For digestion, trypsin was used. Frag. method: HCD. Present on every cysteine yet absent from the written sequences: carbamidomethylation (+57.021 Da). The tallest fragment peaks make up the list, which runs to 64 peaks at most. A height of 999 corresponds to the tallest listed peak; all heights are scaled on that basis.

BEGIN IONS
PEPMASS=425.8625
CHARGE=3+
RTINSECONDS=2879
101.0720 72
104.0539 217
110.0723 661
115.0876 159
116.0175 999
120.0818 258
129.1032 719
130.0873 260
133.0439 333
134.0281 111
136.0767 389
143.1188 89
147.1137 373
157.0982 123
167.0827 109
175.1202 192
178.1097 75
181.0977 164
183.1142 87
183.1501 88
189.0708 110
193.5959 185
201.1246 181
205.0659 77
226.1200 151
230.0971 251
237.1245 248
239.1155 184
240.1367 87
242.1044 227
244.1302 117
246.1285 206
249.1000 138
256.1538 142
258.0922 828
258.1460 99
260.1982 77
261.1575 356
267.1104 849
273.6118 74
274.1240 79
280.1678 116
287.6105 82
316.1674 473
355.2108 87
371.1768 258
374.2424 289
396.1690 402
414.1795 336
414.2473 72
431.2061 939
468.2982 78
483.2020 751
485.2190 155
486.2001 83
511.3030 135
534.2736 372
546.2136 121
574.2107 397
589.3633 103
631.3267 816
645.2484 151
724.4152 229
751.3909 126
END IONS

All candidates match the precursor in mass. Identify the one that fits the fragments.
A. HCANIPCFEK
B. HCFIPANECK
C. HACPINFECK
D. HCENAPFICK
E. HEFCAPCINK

The peptide is HEFCAPCINK (E). Matched b and y ions: 1 for A, 2 for B, 2 for C, 2 for D and 11 for E.

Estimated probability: 0.99
Peaks accounted for:
y1	147.1137
y2	261.1575
y3	374.2424
y4	534.2736
y5	631.3267
y5(2+)	316.1674
b2	267.1104
b3	414.1795
b4	574.2107
b4(2+)	287.6105
b5	645.2484
y1-H2O	129.1032
y1-NH3	130.0873
y2-NH3	244.1302
b2-H2O	249.1000
b3-H2O	396.1690
a2	239.1155
a4	546.2136
int. PCI	371.1768
int. PCIN	485.2190
immonium H	110.0723
immonium F	120.0818
immonium C(cam)	133.0439